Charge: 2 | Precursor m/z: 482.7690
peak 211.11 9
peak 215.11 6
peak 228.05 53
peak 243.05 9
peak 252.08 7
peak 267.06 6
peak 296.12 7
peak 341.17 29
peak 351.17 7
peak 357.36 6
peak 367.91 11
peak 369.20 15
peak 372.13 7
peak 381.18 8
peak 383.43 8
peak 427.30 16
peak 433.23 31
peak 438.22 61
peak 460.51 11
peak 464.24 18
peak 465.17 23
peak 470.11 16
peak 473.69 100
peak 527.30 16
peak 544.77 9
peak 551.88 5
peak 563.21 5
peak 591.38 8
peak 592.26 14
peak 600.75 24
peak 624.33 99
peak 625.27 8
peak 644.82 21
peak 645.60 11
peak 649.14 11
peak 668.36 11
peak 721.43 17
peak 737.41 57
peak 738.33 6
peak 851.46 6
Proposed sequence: LNIWGEAR[Label:13C(6)], 0.99
Molecular formula: C37[13C]6H67N13O12
Backbone bonds with an ion: 6 of 7
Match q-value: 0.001
Peak identities: y2 = 252.08 | y3 = 381.18 | y4 = 438.22 | y5 = 624.33 | y6 = 737.41 | y6²⁺ = 369.20 | y7 = 851.46 | b2 = 228.05 | b3 = 341.17 | b4 = 527.30 | b2-NH3 = 211.11 | p-H2O²⁺ = 473.69 | y5+i = 625.27 | y6+i = 738.33

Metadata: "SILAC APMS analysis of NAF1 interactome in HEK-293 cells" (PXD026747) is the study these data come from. Biological source: Homo sapiens. Sample details: strain: Flp-In T-REx 293; material: cells; time: 3 h induction. Proteolysis was carried out with trypsin. The instrument in this experiment was LTQ Orbitrap Elite. MS2 resolution: low (0.5 m/z tolerance).